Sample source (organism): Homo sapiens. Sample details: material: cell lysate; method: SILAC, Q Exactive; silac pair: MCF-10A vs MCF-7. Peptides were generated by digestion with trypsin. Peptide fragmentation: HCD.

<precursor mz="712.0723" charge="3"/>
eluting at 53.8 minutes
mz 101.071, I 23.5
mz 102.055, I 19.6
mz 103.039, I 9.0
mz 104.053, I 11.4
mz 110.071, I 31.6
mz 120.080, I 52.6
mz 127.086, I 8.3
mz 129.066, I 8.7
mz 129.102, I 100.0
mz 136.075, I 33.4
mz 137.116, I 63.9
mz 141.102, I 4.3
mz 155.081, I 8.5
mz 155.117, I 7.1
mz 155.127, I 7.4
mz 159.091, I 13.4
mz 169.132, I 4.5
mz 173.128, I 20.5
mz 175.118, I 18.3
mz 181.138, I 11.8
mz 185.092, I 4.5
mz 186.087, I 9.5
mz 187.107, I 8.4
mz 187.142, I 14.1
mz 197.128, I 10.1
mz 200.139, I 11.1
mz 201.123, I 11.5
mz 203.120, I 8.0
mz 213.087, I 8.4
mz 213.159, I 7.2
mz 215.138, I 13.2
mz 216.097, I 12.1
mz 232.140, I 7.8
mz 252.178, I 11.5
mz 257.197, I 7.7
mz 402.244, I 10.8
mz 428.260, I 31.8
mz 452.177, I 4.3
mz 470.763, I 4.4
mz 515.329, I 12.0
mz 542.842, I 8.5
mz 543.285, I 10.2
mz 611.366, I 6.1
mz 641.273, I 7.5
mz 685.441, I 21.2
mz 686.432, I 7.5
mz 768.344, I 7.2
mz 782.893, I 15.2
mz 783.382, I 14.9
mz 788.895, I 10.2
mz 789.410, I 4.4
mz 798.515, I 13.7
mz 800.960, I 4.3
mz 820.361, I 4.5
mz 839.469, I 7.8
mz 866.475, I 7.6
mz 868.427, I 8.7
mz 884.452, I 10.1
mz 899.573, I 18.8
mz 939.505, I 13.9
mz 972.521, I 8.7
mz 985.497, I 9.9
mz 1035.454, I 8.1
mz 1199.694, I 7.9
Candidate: KKFMGTELN[Deamidated]GKTLGILGLGR
Confidence in the match: 0.99
Runners-up: none found
Modified residues: deamidation on N9 | Elemental formula: C95H164N26O27S | Error: -1.4 ppm | Intensity explained: 36% | Protein's organism: Homo sapiens
Matched peaks: imm E at 102.055; imm M at 104.053; imm F at 120.080; b2^2 at 129.102; y1 at 175.118; y2 at 232.140; b2 at 257.197; y4 at 402.244; y5 at 515.329; y11^2 at 542.842; y7 at 685.441; y8 at 798.515; y9 at 899.573; y18^2 at 939.505; y12 at 1199.694